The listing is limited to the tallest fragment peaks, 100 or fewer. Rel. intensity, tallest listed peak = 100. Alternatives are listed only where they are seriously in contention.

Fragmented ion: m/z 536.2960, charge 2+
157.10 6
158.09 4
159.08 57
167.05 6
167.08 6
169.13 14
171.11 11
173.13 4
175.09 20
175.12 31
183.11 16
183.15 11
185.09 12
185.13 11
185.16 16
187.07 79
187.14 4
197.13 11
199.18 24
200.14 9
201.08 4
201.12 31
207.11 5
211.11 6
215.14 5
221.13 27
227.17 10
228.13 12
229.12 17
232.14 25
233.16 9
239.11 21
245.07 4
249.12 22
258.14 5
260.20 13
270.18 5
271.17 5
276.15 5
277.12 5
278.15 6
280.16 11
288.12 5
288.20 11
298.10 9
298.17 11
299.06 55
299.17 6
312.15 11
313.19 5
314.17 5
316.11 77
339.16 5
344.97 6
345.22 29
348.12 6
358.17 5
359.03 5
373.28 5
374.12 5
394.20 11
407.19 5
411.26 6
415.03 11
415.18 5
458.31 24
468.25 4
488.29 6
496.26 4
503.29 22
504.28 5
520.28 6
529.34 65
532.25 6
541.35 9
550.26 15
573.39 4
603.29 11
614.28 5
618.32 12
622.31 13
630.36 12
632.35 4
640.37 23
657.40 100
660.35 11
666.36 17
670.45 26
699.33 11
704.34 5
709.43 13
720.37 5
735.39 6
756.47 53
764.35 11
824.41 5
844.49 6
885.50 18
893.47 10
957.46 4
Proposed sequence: DAEVQAILGR (90%)
Precursor mass error: +5.1 ppm; Share of listed intensity explained: 52%; Backbone bonds with an ion: 8 of 9
Peak annotations: [(158.09, "y1-NH3"), (159.08, "a2"), (171.11, "int. LG"), (175.12, "y1"), (185.13, "int. AI"), (187.07, "b2"), (199.18, "int. IL-CO"), (200.14, "int. VQ-CO"), (201.08, "int. AE"), (201.12, "int. EV-CO"), (211.11, "int. EV-H2O"), (227.17, "int. IL"), (228.13, "int. VQ"), (229.12, "int. EV"), (232.14, "y2"), (288.12, "a3"), (298.10, "b3-H2O"), (299.17, "int. VQA"), (313.19, "int. QAI"), (316.11, "b3"), (345.22, "y3"), (415.18, "b4"), (458.31, "y4"), (529.34, "y5"), (614.28, "b6"), (640.37, "y6-NH3"), (657.40, "y6"), (756.47, "y7"), (885.50, "y8")]

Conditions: Digestion protease: trypsin. Measured on Q Exactive.